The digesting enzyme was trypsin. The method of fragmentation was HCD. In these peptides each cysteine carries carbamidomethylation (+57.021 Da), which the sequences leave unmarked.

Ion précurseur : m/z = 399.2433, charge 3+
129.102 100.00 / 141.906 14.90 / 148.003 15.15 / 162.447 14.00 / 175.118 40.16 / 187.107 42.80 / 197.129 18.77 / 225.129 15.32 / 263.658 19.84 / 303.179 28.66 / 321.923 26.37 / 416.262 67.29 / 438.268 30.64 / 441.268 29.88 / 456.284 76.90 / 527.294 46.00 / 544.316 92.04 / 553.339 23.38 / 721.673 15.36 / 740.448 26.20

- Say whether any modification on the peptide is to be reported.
  Modifications to report: none.

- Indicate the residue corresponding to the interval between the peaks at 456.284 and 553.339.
  A residue mass of 97.053, that of proline (P), matches the observed gap of 97.055.

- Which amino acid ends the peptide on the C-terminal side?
  Arginine, R.

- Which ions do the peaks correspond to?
    544.32 y4
  456.28 b4
  416.26 y3
  527.29 y4-NH3
  187.11 a2
  175.12 y1
  438.27 b4-H2O
  303.18 y2
  740.45 y6
  553.34 b5
  197.13 PV internal

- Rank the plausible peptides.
  - DVKLPVQLQR, probability 99%

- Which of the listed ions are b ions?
  b4 and b5.

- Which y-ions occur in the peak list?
  y1, y2, y3, y4 and y6.